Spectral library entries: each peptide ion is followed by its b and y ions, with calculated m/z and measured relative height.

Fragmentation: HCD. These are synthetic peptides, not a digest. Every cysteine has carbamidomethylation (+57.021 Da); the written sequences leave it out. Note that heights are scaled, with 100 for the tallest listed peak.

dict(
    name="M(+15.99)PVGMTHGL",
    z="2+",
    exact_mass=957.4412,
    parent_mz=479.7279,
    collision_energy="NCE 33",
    msms=[(132.102, 10, "y_1"), (189.123, 14, "y_2"), (245.095, 28, "b_2"), (326.182, 66, "y_3"), (344.164, 27, "b_3"), (385.670, 6, "b_7 2+"), (401.185, 3, "b_4"), (406.210, 36, "y_8 2+"), (414.181, 7, "b_8 2+"), (427.230, 50, "y_4"), (532.226, 3, "b_5"), (558.270, 19, "y_5"), (615.292, 100, "y_6"), (633.273, 9, "b_6"), (714.360, 45, "y_7"), (811.413, 41, "y_8")]
)

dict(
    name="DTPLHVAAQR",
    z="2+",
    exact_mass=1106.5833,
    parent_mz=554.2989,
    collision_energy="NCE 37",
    msms=[(175.119, 15, "y_1"), (217.082, 7, "b_2"), (303.178, 3, "y_2"), (314.135, 5, "b_3"), (341.193, 100, "y_6 2+"), (374.215, 11, "y_3"), (397.735, 13, "y_7 2+"), (427.219, 2, "b_4"), (445.252, 73, "y_4"), (446.262, 48, "y_8 2+"), (496.785, 7, "y_9 2+"), (544.320, 80, "y_5"), (564.278, 5, "b_5"), (663.346, 2, "b_6"), (681.379, 69, "y_6"), (794.463, 19, "y_7"), (891.516, 22, "y_8")]
)

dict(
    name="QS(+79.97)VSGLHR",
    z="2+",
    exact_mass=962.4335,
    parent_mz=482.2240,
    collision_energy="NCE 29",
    msms=[(175.119, 34, "y_1"), (241.645, 4, "y_4 2+"), (285.161, 37, "y_5 2+"), (296.064, 6, "b_2"), (312.178, 39, "y_2"), (334.696, 5, "y_6 2+"), (482.283, 58, "y_4"), (569.315, 100, "y_5"), (668.384, 25, "y_6"), (835.382, 4, "y_7")]
)

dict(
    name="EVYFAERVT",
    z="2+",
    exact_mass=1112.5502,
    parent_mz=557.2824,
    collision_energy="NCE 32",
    msms=[(120.066, 4, "y_1"), (219.134, 1, "y_2"), (229.118, 22, "b_2"), (361.695, 3, "y_6 2+"), (375.235, 9, "y_3"), (392.182, 5, "b_3"), (443.227, 2, "y_7 2+"), (504.278, 29, "y_4"), (575.315, 100, "y_5"), (722.383, 76, "y_6"), (885.446, 76, "y_7"), (895.431, 2, "b_7"), (984.515, 1, "y_8")]
)

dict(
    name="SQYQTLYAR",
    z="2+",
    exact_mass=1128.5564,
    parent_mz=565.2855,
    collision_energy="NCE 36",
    msms=[(175.119, 23, "y_1"), (216.098, 88, "b_2"), (246.156, 12, "y_2"), (379.161, 8, "b_3"), (409.219, 24, "y_3"), (522.303, 23, "y_4"), (623.351, 64, "y_5"), (751.410, 51, "y_6"), (914.473, 100, "y_7")]
)

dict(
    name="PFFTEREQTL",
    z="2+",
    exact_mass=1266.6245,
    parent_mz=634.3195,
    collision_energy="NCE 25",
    msms=[(132.102, 5, "y_1"), (233.150, 17, "y_2"), (245.128, 58, "b_2"), (392.197, 18, "b_3"), (493.245, 8, "b_4"), (518.248, 25, "b_8 2+"), (568.772, 42, "b_9 2+"), (646.352, 5, "y_5"), (775.394, 14, "y_6"), (778.388, 3, "b_6"), (876.442, 42, "y_7"), (907.431, 4, "b_7"), (1023.511, 100, "y_8"), (1035.489, 21, "b_8"), (1170.579, 32, "y_9")]
)

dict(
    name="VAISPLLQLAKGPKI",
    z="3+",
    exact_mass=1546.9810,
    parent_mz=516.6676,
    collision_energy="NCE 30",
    msms=[(132.102, 3, "y_1"), (171.113, 40, "b_2"), (260.197, 2, "y_2"), (284.197, 7, "b_3"), (357.250, 3, "y_3"), (371.229, 4, "b_4"), (414.271, 12, "y_4"), (484.319, 4, "y_9 2+"), (540.861, 4, "y_10 2+"), (542.366, 7, "y_5"), (567.866, 2, "b_11 2+"), (581.366, 4, "b_6"), (589.387, 100, "y_11 2+"), (613.403, 11, "y_6"), (632.903, 83, "y_12 2+"), (689.445, 38, "y_13 2+"), (724.964, 25, "y_14 2+"), (726.487, 13, "y_7"), (854.546, 15, "y_8"), (967.630, 13, "y_9"), (1080.714, 4, "y_10"), (1177.767, 6, "y_11"), (1264.799, 2, "y_12")]
)

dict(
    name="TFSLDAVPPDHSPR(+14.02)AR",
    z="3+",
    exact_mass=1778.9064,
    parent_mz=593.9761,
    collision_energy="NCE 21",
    msms=[(249.123, 23, "b_2"), (336.155, 10, "b_3"), (369.212, 5, "y_6 2+"), (449.239, 1, "b_4"), (523.778, 100, "y_9 2+"), (564.266, 8, "b_5"), (573.312, 37, "y_10 2+"), (608.831, 29, "y_11 2+"), (635.304, 3, "b_6"), (666.344, 50, "y_12 2+"), (722.886, 16, "y_13 2+"), (734.372, 10, "b_7"), (766.402, 66, "y_14 2+")]
)

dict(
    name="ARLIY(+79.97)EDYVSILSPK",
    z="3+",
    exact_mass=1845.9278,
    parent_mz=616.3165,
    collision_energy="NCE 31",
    msms=[(147.113, 11, "y_1"), (244.166, 33, "y_2"), (331.198, 26, "y_3"), (341.230, 2, "b_3"), (444.282, 14, "y_4"), (454.314, 22, "b_4"), (471.210, 3, "b_7 2+"), (552.742, 3, "b_8 2+"), (557.366, 15, "y_5"), (644.398, 100, "y_6"), (645.792, 3, "b_10 2+"), (697.343, 8, "b_5"), (743.466, 30, "y_7"), (826.386, 4, "b_6"), (906.529, 4, "y_8"), (941.413, 83, "b_7"), (1104.476, 55, "b_8")]
)

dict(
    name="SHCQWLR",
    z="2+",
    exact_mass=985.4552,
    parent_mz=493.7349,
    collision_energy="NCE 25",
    msms=[(175.119, 9, "y_1"), (225.098, 67, "b_2"), (288.203, 4, "y_2"), (381.689, 1, "y_5 2+"), (385.129, 9, "b_3"), (450.219, 43, "y_6 2+"), (474.282, 8, "y_3"), (513.187, 4, "b_4"), (602.341, 17, "y_4"), (699.267, 4, "b_5"), (762.372, 100, "y_5"), (812.351, 5, "b_6")]
)

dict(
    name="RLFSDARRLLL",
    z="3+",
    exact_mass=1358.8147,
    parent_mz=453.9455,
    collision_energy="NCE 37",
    msms=[(132.102, 11, "y_1"), (245.186, 2, "y_2"), (270.192, 5, "b_2"), (371.258, 100, "y_6 2+"), (417.261, 5, "b_3"), (423.733, 2, "b_7 2+"), (504.293, 5, "b_4"), (514.371, 3, "y_4"), (545.822, 6, "y_9 2+"), (619.320, 64, "b_5")]
)